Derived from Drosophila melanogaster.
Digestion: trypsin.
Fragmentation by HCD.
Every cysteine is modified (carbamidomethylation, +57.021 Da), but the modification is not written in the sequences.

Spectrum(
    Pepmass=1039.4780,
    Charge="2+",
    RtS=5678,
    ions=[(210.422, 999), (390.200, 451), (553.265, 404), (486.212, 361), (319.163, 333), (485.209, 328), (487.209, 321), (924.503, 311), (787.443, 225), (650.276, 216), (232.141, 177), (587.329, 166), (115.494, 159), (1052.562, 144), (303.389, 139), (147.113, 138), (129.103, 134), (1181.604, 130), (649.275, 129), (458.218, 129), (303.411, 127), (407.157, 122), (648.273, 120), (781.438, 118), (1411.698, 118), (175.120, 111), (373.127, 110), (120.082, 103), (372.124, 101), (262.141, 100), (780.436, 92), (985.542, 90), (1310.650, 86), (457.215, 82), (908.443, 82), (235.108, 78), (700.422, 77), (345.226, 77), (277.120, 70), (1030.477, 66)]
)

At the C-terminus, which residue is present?
Residue: arginine (R).

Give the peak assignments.
175.120 y1, 232.141 y2, 345.226 y3, 587.329 y5, 787.443 y7, 924.503 y8, 1052.562 y9, 1181.604 y10, 1310.650 y11, 1411.698 y12, 908.443 y15 2+, 235.108 a2, 1030.477 parent-H2O 2+, 120.082 imm. F

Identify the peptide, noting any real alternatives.
FDFEQTEEQHSINQIGR
Match confidence: 90%

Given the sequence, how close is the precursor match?
From the calculated m/z, 1039.4823, an error of -4.2 ppm follows.

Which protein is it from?
N-sulfoglucosamine sulfohydrolase (Sgsh, Q9VE24), residues 135 to 151.

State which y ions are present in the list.
y1, y2, y3, y5, y7, y8, y9, y10, y11, y12 and y15.

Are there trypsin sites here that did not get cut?
None.